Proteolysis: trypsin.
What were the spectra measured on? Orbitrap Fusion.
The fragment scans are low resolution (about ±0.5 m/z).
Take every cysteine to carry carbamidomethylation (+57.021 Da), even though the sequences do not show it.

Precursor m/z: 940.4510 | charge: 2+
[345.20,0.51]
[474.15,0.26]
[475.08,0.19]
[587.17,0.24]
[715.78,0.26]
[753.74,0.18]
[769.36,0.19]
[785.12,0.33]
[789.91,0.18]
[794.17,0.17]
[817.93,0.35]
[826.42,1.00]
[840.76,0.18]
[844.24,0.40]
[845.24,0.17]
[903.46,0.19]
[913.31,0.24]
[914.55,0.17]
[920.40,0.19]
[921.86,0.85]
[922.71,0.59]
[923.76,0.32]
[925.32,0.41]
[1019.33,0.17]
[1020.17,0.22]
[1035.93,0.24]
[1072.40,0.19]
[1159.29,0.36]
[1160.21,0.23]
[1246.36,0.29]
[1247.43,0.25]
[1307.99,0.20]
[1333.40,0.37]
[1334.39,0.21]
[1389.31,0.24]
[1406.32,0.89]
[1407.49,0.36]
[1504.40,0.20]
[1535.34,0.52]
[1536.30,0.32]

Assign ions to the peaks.
345.20 y3+, 474.15 y4+, 587.17 y5+, 826.42 y15++, 844.24 y7+, 845.24 y7+ 13C, 1019.33 b10-NH3+, 1072.40 y9+, 1159.29 y10+, 1160.21 y10+ 13C, 1246.36 y11+, 1247.43 y11+ 13C, 1333.40 y12+, 1334.39 y12+ 13C, 1389.31 b13-NH3+, 1406.32 b13+, 1407.49 b13+ 13C, 1504.40 y14+, 1535.34 b14+, 1536.30 b14+ 13C

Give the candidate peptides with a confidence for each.
DIFGNSSSEVEQIEPTK (0.99)

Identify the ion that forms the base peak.
m/z: 826.42 | Ion: y15++ | Description: the last 15 residues (FGNSSSEVEQIEPTK), charge 2+